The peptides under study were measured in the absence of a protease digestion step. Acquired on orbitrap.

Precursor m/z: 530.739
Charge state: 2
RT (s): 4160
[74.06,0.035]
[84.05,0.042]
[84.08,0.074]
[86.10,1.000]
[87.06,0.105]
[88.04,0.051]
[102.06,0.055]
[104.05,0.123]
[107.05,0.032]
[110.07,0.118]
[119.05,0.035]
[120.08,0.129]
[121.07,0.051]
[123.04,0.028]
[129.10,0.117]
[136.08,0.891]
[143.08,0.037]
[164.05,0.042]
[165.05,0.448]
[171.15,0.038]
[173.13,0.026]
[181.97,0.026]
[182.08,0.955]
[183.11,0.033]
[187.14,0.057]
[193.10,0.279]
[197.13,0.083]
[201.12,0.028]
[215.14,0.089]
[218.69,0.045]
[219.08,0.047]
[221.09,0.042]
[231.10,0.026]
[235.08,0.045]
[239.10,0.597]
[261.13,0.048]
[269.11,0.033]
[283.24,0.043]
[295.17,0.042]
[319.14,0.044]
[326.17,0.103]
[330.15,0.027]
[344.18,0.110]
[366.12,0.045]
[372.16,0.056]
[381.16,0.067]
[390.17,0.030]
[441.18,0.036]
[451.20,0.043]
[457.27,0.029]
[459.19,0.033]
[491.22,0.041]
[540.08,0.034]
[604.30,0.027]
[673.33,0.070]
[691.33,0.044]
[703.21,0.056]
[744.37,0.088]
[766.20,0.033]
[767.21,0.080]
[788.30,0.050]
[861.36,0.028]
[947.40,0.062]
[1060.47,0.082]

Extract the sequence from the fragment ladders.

Precursor (2+) at m/z 530.739: neutral mass 1059.463 Da.

y series from the C-terminal end, starting value H2O + H+ (19.018):
y1 182.08: +163.06 = Y
y2 239.10: +57.02 = G
y? 947.40: +708.30 = a gap that this step does not resolve
Remaining mass between the last y ion and MH+: 113.07 = L/I

b ladder, read from the N-terminal end, beginning with a proton (1.007):
b2 215.14: +214.13 = a gap, perhaps L/I + T
b3 344.18: +129.04 = E
b4 457.27: +113.09 = L/I
b5 604.30: +147.03 = M(+15.99)
b6 691.33: +87.03 = S
How far from the last b ion to MH+ minus water? 351.13 = a gap that this step does not resolve

b 215.14 plus y 947.40 differs from the neutral mass plus two protons by 101.06 = T
b 691.33 plus y 239.10 differs from the neutral mass plus two protons by 131.05 = M

matched_peptide = LTEIM(+15.99)SMGY; calculated_mass = 1059.462 Da. The ladders do not distinguish L from I.

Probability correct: 99%
Peak assignments: [(74.06, "immonium T"), (84.05, "immonium E-H2O"), (86.10, "immonium L/I"), (102.06, "immonium E"), (104.05, "immonium M"), (136.08, "immonium Y"), (182.08, "y1"), (187.14, "a2"), (197.13, "b2-H2O"), (215.14, "b2"), (219.08, "internal SM"), (221.09, "y2-H2O"), (231.10, "internal TE"), (235.08, "internal M(+15.99)S"), (239.10, "y2"), (261.13, "internal IM(+15.99)"), (326.17, "b3-H2O"), (344.18, "b3"), (366.12, "internal M(+15.99)SM"), (372.16, "internal EIM(+15.99)-H2O"), (390.17, "internal EIM(+15.99)"), (457.27, "b4"), (491.22, "internal TEIM(+15.99)"), (604.30, "b5"), (673.33, "b6-H2O"), (691.33, "b6"), (947.40, "y8"), (1060.47, "precursor")]